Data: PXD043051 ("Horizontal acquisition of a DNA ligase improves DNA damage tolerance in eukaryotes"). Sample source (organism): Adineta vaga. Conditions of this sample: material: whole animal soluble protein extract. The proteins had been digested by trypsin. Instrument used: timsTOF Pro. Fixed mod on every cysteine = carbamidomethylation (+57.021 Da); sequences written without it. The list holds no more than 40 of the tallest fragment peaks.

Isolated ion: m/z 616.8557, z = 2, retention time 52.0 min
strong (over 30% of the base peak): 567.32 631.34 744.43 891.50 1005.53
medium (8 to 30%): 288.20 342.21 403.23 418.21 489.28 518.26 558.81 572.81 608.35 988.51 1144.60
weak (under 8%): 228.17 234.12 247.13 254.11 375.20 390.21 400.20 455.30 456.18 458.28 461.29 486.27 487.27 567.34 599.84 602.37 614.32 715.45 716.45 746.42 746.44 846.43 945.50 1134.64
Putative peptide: VKNFLLDDLR
Estimated probability: 99%
Modifications: none
Chemical formula: C56H93N15O16
Calculated mass: 1231.6925 Da
Mass error: +3.5 ppm
Intensity explained: 84%
Cleavages seen: 8 of 9
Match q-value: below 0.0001
Order taken from the database: L9-R10
Fragment annotation:
* 228.17 = b2
* 288.20 = y2
* 342.21 = b3
* 375.20 = internal-NFL
* 390.21 = internal-KNF
* 403.23 = y3
* 461.29 = a4
* 489.28 = b4
* 518.26 = y4
* 558.81 = y9-NH3^2+
* 567.32 = y9^2+
* 602.37 = b5
* 608.35 = precursor-NH3^2+
* 614.32 = y5-NH3
* 631.34 = y5
* 715.45 = b6
* 744.43 = y6
* 891.50 = y7
* 945.50 = b8
* 988.51 = y8-NH3
* 1005.53 = y8